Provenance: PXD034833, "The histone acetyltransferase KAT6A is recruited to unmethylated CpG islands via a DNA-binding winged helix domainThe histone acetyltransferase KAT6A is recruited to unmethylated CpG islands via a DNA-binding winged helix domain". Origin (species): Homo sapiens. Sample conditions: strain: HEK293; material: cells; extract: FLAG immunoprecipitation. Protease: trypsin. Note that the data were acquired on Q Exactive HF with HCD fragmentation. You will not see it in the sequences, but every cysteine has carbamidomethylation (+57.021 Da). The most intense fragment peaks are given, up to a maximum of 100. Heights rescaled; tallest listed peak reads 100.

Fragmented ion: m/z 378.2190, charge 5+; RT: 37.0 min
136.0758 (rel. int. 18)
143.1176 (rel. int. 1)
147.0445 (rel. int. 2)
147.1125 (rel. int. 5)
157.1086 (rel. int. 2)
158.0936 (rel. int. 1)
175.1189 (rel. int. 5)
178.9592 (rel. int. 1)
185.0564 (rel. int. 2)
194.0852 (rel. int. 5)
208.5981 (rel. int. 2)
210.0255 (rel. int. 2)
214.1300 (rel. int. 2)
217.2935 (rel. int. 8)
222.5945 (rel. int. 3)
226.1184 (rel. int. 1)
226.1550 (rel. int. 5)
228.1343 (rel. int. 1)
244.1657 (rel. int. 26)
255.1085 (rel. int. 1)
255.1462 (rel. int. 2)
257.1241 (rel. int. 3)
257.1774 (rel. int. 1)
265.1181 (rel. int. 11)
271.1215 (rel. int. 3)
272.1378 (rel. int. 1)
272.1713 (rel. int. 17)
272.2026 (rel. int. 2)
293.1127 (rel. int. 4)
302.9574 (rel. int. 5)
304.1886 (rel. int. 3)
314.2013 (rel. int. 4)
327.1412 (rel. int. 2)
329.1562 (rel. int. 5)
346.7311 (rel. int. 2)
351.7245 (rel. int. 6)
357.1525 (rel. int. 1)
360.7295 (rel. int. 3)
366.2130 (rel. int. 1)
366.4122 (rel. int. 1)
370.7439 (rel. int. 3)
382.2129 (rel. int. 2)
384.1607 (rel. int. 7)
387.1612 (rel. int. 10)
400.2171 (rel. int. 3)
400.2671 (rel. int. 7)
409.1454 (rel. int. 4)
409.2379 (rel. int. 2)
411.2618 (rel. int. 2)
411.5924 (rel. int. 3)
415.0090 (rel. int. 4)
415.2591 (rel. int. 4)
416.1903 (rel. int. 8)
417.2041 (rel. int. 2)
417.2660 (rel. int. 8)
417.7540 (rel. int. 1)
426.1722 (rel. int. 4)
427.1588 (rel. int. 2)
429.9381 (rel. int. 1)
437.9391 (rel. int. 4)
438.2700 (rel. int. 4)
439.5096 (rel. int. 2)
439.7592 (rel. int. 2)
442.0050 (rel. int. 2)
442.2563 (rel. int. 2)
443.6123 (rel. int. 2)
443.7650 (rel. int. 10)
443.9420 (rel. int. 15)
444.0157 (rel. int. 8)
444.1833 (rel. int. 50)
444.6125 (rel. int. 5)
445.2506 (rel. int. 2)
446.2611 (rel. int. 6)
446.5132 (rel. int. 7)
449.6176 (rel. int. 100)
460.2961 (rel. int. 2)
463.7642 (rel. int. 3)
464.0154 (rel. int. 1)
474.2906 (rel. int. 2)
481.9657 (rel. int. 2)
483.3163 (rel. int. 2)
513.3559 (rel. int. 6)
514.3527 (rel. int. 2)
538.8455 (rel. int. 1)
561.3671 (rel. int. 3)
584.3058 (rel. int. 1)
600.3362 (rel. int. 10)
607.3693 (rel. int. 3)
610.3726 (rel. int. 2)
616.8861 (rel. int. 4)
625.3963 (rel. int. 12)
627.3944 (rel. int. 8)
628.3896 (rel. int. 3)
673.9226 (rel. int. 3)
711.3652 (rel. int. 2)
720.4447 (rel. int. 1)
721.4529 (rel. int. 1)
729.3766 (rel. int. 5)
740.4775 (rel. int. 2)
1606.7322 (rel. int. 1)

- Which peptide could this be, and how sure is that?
  - DDRGPPQRPKLNLKPR: 95%

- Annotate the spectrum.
  y_1 175.1189
y_2 272.1713
y_3 400.2671
y_4 513.3559
y_4²⁺ 257.1774
y_5 627.3944
y_5²⁺ 314.2013
y_6 740.4775
y_6²⁺ 370.7439
y_8²⁺ 483.3163
y_9²⁺ 561.3671
y_10²⁺ 625.3963
y_10³⁺ 417.2660
y_11²⁺ 673.9226
y_11³⁺ 449.6176
y_12³⁺ 481.9657
b_3 387.1612
b_3²⁺ 194.0852
b_4 444.1833
b_4²⁺ 222.5945
b_5²⁺ 271.1215
y_1-H2O 157.1086
y_1-NH3 158.0936
y_2-NH3 255.1462
y_5-NH3 610.3726
y_10-NH3²⁺ 616.8861
b_4-H2O 426.1722
b_4-NH3 427.1588
a_4 416.1903
int RG 214.1300
int PQ 226.1184
int PK 226.1550
int LN 228.1343
int DR 272.1378
int DRG 329.1562
int PQRPK 607.3693